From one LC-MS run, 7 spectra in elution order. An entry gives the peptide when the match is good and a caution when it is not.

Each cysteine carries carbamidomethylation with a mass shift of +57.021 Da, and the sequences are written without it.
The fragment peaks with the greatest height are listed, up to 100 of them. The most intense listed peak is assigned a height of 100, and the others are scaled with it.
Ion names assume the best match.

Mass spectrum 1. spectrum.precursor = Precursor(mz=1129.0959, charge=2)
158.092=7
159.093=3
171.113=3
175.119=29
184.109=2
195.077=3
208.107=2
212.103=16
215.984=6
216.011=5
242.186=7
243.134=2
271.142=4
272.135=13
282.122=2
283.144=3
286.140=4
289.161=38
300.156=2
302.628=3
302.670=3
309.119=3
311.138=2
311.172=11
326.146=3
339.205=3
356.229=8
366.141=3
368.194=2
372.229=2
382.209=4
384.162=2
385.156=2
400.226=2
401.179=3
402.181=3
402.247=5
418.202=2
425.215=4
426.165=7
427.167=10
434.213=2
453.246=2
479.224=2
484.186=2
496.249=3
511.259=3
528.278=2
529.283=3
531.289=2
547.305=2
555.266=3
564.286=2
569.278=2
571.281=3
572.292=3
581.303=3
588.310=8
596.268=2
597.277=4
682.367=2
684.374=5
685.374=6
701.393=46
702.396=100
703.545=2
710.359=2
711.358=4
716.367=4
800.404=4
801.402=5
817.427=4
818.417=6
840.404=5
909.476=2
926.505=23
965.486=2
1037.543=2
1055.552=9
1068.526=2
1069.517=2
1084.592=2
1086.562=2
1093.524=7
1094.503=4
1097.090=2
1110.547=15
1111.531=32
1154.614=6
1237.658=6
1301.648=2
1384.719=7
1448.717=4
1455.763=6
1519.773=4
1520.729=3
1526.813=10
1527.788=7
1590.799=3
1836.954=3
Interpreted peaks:
- y1-NH3+, 158.092
- y1+, 175.119
- b2+, 242.186
- PNV internal, 311.172
- NPN internal, 326.146
- b3-NH3+, 339.205
- b3+, 356.229
- PNVA internal, 382.209
- y4+, 402.247
- NPNV internal, 425.215
- PNVAA internal, 453.246
- y10++, 528.278
- y5+, 531.289
- y6-NH3+, 571.281
- y6+, 588.310
- y7+, 716.367
- y9-NH3+, 909.476
- y9+, 926.505
- y10-H2O+, 1037.543
- y10+, 1055.552
- y11+, 1154.614
- y12-CH4SO+, 1237.658
- y12+, 1301.648
- y13-CH4SO+, 1384.719
- y13+, 1448.717
- y14-CH4SO+, 1455.763
- y14+, 1519.773
- y15+, 1590.799
- y18-CH4SO+, 1836.954
Plausible peptides:
- LKNPNVAAFM[Oxidation]VEPIQGEAGVR with an M+1 precursor (confident, 98%)
Molecular formula: C99H162N28O30S | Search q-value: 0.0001

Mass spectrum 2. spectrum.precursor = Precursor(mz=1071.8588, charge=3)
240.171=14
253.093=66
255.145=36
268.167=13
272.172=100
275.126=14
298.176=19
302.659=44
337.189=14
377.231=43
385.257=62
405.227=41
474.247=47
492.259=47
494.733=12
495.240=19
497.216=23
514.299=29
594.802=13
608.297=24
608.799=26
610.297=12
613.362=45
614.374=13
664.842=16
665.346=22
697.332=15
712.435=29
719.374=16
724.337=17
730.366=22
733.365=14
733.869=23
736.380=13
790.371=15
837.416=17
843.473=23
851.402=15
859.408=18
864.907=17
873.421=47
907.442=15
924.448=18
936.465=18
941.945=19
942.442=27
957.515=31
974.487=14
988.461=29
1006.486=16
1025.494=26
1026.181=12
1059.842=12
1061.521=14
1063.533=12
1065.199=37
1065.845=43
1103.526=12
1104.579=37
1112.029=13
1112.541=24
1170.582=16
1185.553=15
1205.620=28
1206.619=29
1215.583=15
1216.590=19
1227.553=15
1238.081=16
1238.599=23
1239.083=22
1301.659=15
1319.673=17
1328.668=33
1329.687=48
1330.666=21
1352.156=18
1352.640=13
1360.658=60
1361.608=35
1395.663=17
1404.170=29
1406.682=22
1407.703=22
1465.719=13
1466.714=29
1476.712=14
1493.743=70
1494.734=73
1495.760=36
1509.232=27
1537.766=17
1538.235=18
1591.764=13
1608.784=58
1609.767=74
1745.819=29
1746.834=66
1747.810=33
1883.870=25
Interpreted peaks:
- HD internal, 253.093
- y2-NH3+, 255.145
- GPI internal, 268.167
- y2+, 272.172
- HH internal, 275.126
- y5-H2O++, 298.176
- a4+, 377.231
- y3+, 385.257
- b4+, 405.227
- b5-H2O+, 474.247
- b5+, 492.259
- b9++, 494.733
- PFHD internal, 497.216
- y4+, 514.299
- y10-NH3++, 594.802
- b11++, 608.297
- b11++ isotope, 608.799
- PFHDI internal, 610.297
- y5+, 613.362
- b12++, 664.842
- b12++ isotope, 665.346
- y6+, 712.435
- PFHDIN internal, 724.337
- b13++, 733.365
- b13++ isotope, 733.869
- b7+, 736.380
- y7+, 843.473
- b15++, 859.408
- y15-NH3++, 864.907
- b8+, 873.421
- y16++, 941.945
- y16++ isotope, 942.442
- y8+, 957.515
- b9+, 988.461
- parent-NH3+++, 1065.199
- y19-NH3++, 1103.526
- y9+, 1104.579
- y10+, 1205.620
- y10+ isotope, 1206.619
- b11+, 1215.583
- b11+ isotope, 1216.590
- y21++, 1238.081
- y11-H2O+, 1301.659
- y11+, 1319.673
- b12+, 1328.668
- y12+, 1406.682
- b13+, 1465.719
- b13+ isotope, 1466.714
- y13-NH3+, 1476.712
- y13+, 1493.743
- y13+ isotope, 1494.734
- y14-NH3+, 1591.764
- y14+, 1608.784
- y15+, 1745.819
- y15+ isotope, 1746.834
Plausible peptides:
- HGPISPFHDINLHHDSSNTFNMVVEIPR with an M+3 precursor (fairly confident, 85%)
- HGPISPFHDINLHHDSSN[Deamidated]TFNMVVEIPR with an M+2 precursor (doubtful, 10%)
A deamidated peptide is hard to tell from a heavier isotope of the unmodified one.
Molecular formula: C142H212N42O42S | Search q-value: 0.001

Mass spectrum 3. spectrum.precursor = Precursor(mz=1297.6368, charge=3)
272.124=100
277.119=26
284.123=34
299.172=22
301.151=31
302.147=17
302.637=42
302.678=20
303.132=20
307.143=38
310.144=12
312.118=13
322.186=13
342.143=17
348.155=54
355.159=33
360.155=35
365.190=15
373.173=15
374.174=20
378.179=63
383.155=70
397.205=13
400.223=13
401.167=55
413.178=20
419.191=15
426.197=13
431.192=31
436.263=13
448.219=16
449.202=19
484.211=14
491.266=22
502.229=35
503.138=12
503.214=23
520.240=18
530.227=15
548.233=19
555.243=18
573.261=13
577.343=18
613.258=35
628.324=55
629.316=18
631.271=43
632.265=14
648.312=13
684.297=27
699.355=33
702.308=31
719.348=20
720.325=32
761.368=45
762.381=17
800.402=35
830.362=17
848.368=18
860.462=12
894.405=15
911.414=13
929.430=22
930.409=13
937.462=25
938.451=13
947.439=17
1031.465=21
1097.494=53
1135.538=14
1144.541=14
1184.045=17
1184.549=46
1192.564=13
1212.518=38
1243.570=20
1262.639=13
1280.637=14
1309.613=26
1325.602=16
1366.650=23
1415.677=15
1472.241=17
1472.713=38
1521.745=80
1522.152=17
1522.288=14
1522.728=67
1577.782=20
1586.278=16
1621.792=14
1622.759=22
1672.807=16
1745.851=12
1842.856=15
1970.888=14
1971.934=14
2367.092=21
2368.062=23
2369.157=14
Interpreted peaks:
- b3+, 272.124
- EF internal, 277.119
- PGE internal, 284.123
- AQV internal, 299.172
- TAQ internal, 301.151
- y2+, 307.143
- AHI internal, 322.186
- AEF internal, 348.155
- a4+, 373.173
- y3+, 378.179
- b4-H2O+, 383.155
- PGEI internal, 397.205
- b4+, 401.167
- AAEF internal, 419.191
- FTAQ internal, 448.219
- AEFT internal, 449.202
- y4+, 491.266
- a5+, 520.240
- b5-H2O+, 530.227
- b5+, 548.233
- y5+, 628.324
- b6-H2O+, 631.271
- y6+, 699.355
- b7-H2O+, 702.308
- b7+, 720.325
- y13++, 761.368
- y7+, 800.402
- b8-H2O+, 830.362
- b8+, 848.368
- b9-H2O+, 929.430
- b9-NH3+, 930.409
- y8+, 937.462
- b9+, 947.439
- y9+, 1097.494
- y21++, 1135.538
- y22++, 1184.045
- y22++ isotope, 1184.549
- y10+, 1212.518
- y23-H2O++, 1243.570
- y11+, 1325.602
- y25++, 1366.650
- y27++, 1472.713
- y13+, 1521.745
- y28++, 1522.288
- y29-NH3++, 1577.782
- y29++, 1586.278
- b15+, 1621.792
- y14+, 1622.759
- y32++, 1745.851
- y16+, 1842.856
- y18+, 1970.888
- y22+, 2367.092
Plausible peptides:
- EAAEFTAQVIVLN[Deamidated]HPGEIGAGYTPVLDCHTAHIACK (doubtful, 35%)
- EAAEFTAQVIVLNHPGEIGAGYTPVLDCHTAHIACK with an M+1 precursor (doubtful, 10%)
A deamidated peptide is hard to tell from a heavier isotope of the unmodified one.

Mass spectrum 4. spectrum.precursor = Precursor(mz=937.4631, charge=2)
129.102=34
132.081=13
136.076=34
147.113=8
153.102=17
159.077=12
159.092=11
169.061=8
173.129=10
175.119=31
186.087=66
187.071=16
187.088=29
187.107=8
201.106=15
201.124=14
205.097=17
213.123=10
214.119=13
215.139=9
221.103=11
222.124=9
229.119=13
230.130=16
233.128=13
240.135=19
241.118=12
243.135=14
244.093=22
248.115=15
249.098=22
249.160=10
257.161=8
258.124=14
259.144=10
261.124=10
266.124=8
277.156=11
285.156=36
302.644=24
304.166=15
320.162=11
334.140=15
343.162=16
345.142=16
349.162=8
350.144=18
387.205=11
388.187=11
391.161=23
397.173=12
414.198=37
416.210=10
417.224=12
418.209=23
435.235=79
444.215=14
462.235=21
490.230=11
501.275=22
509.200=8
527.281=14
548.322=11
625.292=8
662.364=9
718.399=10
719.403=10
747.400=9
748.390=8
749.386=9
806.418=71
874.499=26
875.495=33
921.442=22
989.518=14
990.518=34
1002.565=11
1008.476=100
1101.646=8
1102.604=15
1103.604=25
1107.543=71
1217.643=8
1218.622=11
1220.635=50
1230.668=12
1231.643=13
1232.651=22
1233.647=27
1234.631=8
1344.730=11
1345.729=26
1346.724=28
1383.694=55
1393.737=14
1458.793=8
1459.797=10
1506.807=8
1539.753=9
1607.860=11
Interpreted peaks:
- imm. Y, 136.076
- a2+, 159.077
- b2-H2O+, 169.061
- y1+, 175.119
- b2+, 187.071
- FGV internal, 304.166
- GVY internal, 320.162
- b3+, 334.140
- b4+, 391.161
- y3-H2O+, 417.224
- y3-NH3+, 418.209
- y3+, 435.235
- a5+, 462.235
- b5+, 490.230
- y4+, 548.322
- y5+, 662.364
- y6+, 749.386
- y7+, 806.418
- y8+, 921.442
- y9+, 1008.476
- y10+, 1107.543
- y11+, 1220.635
- y12+, 1383.694
Plausible peptides:
- GEFGVYLVSDGSNIPYR with an M+1 precursor (confident, 99%)
Molecular formula: C85H125N21O27 | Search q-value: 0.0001

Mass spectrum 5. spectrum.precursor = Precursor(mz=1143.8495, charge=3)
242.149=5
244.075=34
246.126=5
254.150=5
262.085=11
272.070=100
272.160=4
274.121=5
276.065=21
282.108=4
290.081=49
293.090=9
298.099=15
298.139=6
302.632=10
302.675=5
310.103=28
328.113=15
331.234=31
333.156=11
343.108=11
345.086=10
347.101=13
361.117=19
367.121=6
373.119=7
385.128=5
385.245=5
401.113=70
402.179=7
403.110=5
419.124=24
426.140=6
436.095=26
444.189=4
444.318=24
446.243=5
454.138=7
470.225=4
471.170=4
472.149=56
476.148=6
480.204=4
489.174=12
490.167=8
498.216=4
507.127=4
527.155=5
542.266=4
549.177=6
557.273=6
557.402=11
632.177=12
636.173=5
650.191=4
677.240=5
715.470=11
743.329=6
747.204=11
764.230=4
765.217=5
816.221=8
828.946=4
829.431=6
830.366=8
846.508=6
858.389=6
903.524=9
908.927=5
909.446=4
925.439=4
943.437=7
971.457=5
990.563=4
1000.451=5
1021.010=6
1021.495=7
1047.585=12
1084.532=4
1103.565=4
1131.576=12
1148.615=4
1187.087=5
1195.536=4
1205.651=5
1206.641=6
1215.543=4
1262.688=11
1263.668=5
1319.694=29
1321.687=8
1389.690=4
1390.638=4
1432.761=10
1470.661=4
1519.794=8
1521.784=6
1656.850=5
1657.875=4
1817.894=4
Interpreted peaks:
- LQ internal, 242.149
- CL-CO internal, 246.126
- GTL-H2O internal, 254.150
- a2+, 262.085
- b2-H2O+, 272.070
- GTL internal, 272.160
- CL internal, 274.121
- CD internal, 276.065
- b2+, 290.081
- CH internal, 298.099
- y3+, 331.234
- QGF internal, 333.156
- CEA-H2O internal, 343.108
- ACD internal, 347.101
- CEA internal, 361.117
- CHS-H2O internal, 367.121
- CHS internal, 385.128
- GTLL internal, 385.245
- b3-H2O+, 401.113
- CLQ internal, 402.179
- b3+, 419.124
- CDC internal, 436.095
- y4+, 444.318
- b4-H2O+, 472.149
- EACD internal, 476.148
- b4+, 490.167
- LCHS internal, 498.216
- CDCL internal, 549.177
- y5+, 557.402
- b5-H2O+, 632.177
- b5+, 650.191
- y7+, 715.470
- b6-H2O+, 747.204
- b6+, 765.217
- y18++, 828.946
- y8+, 846.508
- y9+, 903.524
- y10+, 990.563
- y21-NH3++, 1021.010
- y11+, 1047.585
- y23++, 1131.576
- y12+, 1148.615
- y24-NH3++, 1187.087
- y13+, 1205.651
- y14+, 1262.688
- y15+, 1319.694
- y27++, 1389.690
- y16+, 1432.761
- y17+, 1519.794
- y18+, 1656.850
Plausible peptides:
- ECEACDCLQGFQLCHSLGGGTGSGMGTLLIAK with an M+2 precursor (confident, 98%)
Molecular formula: C140H227N41O49S5 | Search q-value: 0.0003

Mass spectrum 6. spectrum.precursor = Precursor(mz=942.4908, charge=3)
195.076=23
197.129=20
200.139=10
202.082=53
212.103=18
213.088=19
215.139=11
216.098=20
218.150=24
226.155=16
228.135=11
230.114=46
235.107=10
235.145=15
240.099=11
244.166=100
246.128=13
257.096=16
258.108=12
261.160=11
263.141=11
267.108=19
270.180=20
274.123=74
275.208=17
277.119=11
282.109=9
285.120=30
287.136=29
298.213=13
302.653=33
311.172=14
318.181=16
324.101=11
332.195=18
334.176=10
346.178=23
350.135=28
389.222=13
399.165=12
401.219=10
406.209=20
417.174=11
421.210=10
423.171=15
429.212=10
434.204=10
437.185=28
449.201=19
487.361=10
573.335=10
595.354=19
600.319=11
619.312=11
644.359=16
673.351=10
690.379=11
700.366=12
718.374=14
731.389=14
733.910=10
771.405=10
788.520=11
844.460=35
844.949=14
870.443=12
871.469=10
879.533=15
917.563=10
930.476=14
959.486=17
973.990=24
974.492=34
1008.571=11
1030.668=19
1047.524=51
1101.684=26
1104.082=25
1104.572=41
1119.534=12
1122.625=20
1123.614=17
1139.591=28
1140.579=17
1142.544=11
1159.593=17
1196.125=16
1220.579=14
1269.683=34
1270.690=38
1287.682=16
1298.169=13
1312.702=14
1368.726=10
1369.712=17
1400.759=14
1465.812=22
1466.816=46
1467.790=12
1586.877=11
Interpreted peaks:
- y2-H2O+, 200.139
- b2-H2O+, 212.103
- b2-NH3+, 213.088
- y2+, 218.150
- b2+, 230.114
- b3+, 287.136
- LAL internal, 298.213
- GFL internal, 318.181
- y3+, 332.195
- a4+, 406.209
- b4-NH3+, 417.174
- b4+, 434.204
- y5+, 573.335
- b6-H2O+, 600.319
- y11++, 644.359
- y7+, 844.460
- y17++, 930.476
- y18++, 973.990
- y18++ isotope, 974.492
- y19++, 1047.524
- y20++, 1104.082
- b11-H2O+, 1119.534
- y21++, 1139.591
- y10+, 1159.593
- y22++, 1196.125
- b12-H2O+, 1220.579
- y23++, 1269.683
- y11-NH3+, 1270.690
- y11+, 1287.682
- y24++, 1298.169
- y12+, 1400.759
- y14+, 1586.877
Plausible peptides:
- TQGFLALFSGDTGEIKSEVRDQINAK with an M+1 precursor (confident, 99%)
Molecular formula: C123H198N34O42 | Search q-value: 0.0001

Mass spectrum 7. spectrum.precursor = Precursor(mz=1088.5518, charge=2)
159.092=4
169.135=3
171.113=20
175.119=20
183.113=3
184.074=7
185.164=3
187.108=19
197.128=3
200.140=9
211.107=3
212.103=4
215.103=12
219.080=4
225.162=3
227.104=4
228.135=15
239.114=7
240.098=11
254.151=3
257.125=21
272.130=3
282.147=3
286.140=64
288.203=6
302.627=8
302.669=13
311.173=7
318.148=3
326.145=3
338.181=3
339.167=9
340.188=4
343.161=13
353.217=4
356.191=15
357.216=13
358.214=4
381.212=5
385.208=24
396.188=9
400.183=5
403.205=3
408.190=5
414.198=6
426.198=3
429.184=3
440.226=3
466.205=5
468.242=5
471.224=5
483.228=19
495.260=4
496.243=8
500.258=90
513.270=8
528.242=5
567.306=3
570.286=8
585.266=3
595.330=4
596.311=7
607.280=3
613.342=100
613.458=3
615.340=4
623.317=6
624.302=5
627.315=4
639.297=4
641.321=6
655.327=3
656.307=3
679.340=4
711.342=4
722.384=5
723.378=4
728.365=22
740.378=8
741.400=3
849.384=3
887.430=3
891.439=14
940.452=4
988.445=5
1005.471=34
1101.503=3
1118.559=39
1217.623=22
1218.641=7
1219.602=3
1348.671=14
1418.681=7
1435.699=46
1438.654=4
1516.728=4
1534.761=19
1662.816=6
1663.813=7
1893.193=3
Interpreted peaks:
- b2+, 171.113
- y1+, 175.119
- VS internal, 187.108
- VQ-CO internal, 200.140
- PN internal, 212.103
- DV internal, 215.103
- SM internal, 219.080
- VQ internal, 228.135
- QQ internal, 257.125
- y2-NH3+, 272.130
- b3+, 286.140
- VSM internal, 318.148
- PNN internal, 326.145
- DVQ internal, 343.161
- VQQ internal, 356.191
- a4+, 357.216
- b4+, 385.208
- y3+, 403.205
- y4-NH3+, 483.228
- b5-H2O+, 495.260
- b5-NH3+, 496.243
- y4+, 500.258
- b5+, 513.270
- y5-NH3+, 596.311
- y5+, 613.342
- b6-H2O+, 623.317
- b6-NH3+, 624.302
- b6+, 641.321
- y6-NH3+, 711.342
- b7-H2O+, 722.384
- b7-NH3+, 723.378
- y6+, 728.365
- y15-NH3++, 887.430
- y7+, 891.439
- b9-H2O+, 940.452
- y8-NH3+, 988.445
- y8+, 1005.471
- y9+, 1118.559
- y10+, 1217.623
- y11+, 1348.671
- y12-NH3+, 1418.681
- y12+, 1435.699
- y13+, 1534.761
- y14+, 1662.816
- y14+ isotope, 1663.813
Plausible peptides:
- GIDVQQVSMVINYDLPNNR with an M+1 precursor (confident, 99%)
Molecular formula: C93H151N27O31S | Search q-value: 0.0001

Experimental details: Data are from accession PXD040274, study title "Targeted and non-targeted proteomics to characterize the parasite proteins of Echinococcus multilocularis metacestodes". Material from Echinococcus multilocularis was analysed. The sample: material: metacestode vesicle tissue; method: nanoLC C18, Q Exactive, data-dependent label-free. Digestion of the proteins employed trypsin. Fragmented by HCD.